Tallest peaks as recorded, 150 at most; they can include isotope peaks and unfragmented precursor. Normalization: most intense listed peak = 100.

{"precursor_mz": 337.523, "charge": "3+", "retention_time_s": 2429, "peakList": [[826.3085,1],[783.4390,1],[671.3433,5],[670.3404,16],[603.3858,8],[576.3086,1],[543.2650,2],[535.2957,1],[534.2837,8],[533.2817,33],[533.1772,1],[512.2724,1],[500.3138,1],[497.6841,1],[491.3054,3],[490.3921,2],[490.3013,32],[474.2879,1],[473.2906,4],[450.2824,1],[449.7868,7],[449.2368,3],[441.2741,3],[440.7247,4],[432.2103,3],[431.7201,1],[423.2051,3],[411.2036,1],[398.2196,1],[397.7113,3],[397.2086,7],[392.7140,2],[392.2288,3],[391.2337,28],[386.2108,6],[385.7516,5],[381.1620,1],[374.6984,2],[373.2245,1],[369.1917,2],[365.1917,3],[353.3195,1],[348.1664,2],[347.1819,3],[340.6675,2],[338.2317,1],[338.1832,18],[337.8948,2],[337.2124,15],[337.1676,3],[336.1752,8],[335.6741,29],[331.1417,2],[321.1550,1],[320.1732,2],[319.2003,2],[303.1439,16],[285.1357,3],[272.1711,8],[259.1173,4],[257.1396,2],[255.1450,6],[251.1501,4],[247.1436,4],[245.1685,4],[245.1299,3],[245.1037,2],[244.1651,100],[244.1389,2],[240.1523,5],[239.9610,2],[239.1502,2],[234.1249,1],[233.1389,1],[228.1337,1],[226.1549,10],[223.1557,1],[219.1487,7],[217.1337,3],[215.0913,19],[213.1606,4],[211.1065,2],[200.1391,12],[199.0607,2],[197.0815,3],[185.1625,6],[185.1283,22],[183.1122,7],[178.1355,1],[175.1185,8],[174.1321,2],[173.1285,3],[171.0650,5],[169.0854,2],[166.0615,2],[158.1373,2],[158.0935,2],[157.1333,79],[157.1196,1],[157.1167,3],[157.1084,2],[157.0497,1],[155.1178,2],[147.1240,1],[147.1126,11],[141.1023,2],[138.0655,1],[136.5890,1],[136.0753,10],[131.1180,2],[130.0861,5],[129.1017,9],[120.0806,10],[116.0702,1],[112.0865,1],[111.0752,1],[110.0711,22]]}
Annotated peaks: y1 +R at 175.1185 | y2 +P at 272.1711 | y2(2+) at 136.5890 | y3 +N at 386.2108 | y4 +F at 533.2817 | y5 +H at 670.3404 | y5(2+) at 335.6741 | y7(2+) +NL at 449.2368 | b2 +LN at 228.1337 | y1-H2O at 157.1084 | y1-NH3 at 158.0935 | y2-NH3 at 255.1450 | y7-NH3(2+) at 440.7247 | b2-NH3 at 211.1065 | a2 at 200.1391 | int. NLH at 365.1917 | int. LHF at 398.2196 | immonium H at 110.0711 | immonium R-NH3 at 112.0865 | immonium F at 120.0806 | immonium H iso1 at 111.0752 | y5(2+) iso1 at 336.1752 | y4 iso1 at 534.2837 | y5 iso1 at 671.3433
Candidate: LNLHFNPR
How sure: 99%
Also possible: none close
Calculated monoisotopic mass: 1009.5457 Da
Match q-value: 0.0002
Species: Homo sapiens

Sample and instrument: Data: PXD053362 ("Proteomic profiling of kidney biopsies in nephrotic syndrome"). Taxon: Homo sapiens. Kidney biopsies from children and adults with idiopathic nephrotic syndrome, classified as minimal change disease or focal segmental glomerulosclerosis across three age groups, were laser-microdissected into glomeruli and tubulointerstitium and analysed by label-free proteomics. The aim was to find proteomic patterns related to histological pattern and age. The sample: material: laser-microdissected kidney biopsy tissue (FFPE); clinical group: idiopathic nephrotic syndrome. The enzyme used for digestion was trypsin. Setup: Orbitrap Exploris 480, HCD.